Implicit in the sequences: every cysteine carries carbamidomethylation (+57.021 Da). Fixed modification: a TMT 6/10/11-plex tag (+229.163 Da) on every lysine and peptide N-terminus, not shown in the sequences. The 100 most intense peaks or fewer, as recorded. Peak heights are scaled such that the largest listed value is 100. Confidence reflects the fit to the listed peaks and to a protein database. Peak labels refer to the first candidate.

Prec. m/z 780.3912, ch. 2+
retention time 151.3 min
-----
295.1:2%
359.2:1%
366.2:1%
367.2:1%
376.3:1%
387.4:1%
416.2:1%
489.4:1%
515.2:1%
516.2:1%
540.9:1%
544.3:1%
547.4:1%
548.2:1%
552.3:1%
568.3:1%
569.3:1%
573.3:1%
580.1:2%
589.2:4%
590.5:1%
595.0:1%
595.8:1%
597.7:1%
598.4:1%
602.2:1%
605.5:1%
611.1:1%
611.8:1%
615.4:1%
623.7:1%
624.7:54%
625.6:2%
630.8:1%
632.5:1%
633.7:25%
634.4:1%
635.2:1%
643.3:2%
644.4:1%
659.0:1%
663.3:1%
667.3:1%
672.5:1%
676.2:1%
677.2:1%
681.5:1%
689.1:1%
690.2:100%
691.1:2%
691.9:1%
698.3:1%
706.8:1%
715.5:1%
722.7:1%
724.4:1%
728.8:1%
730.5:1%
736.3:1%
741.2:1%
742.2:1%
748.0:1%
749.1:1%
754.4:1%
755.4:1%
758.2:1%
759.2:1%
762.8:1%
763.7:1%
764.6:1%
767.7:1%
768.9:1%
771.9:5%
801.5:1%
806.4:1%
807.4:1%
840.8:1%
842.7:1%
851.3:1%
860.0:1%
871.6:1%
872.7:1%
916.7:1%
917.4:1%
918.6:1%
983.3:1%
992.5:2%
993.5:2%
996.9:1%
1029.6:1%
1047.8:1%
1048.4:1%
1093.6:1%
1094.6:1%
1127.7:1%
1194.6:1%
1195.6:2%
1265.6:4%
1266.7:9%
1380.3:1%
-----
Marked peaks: 992.5 b7, 1265.6 b10
Possible identities:
#1 EGQVYGETTAIY	0.90
PTMs: only the fixed ones | Molecular formula: C67[13C]4H107N14[15N]O24 | Calculated monoisotopic mass: 1558.7718 Da | Error: -2.5 ppm | Explained intensity: 2% | Cleavages seen: 2 of 11 | Species: Rattus norvegicus | Peptide ends: one end was not made by the enzyme | Stretches of unproven order: E1-E7, T8-A10, I11-Y12

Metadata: In terms of species, the sample is from Rattus norvegicus. Experimental condition: strain: Han Wistar (RjHan:WI); time: 12 weeks on diet; diet: CDAA and CSAA animals mixed in one TMT plex. Cleavage enzyme: trypsin. Fragmentation: CID; instrument: Orbitrap Fusion Lumos. Fragment tolerance: 0.5 m/z.